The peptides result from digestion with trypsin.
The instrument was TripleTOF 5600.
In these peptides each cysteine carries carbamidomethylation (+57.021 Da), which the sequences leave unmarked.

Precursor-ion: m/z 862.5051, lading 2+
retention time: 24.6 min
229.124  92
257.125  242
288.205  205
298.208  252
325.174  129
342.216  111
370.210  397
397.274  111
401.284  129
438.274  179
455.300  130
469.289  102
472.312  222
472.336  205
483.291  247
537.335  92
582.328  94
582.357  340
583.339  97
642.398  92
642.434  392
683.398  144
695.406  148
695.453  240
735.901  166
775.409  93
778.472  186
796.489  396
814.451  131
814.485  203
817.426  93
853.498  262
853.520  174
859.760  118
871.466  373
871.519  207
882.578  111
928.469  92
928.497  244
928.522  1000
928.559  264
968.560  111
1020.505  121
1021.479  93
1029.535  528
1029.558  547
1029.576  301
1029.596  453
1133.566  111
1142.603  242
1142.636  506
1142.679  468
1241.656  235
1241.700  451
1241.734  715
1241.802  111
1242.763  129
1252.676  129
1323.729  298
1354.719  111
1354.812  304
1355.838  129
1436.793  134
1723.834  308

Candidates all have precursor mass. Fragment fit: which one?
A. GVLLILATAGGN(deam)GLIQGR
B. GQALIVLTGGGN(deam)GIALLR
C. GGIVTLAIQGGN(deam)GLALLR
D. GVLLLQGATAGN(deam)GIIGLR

The answer is GQALIVLTGGGN(deam)GIALLR, option B. Looking at matched b and y ions, we get 0 for A, 21 for B, 10 for C and 4 for D.

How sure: 0.98
Peak labels: [(928.522, "y10+"), (1241.734, "y13+"), (1142.636, "y12+"), (370.210, "b4+"), (796.489, "b8+"), (642.434, "y6+"), (582.357, "b6+"), (1354.812, "y14+"), (1029.576, "y11+"), (1323.729, "b15+"), (853.498, "precursor-H2O++"), (483.291, "b5+"), (257.125, "b3+"), (695.453, "b7+"), (871.519, "y9+"), (288.205, "y2+"), (472.336, "y4+"), (814.485, "y8+"), (778.472, "b8-H2O+"), (853.520, "b9+"), (1436.793, "b16+"), (455.300, "y4-NH3+"), (401.284, "y3+"), (1252.676, "b14+"), (1355.838, "y14+ M+1"), (342.216, "a4+"), (229.124, "a3+")]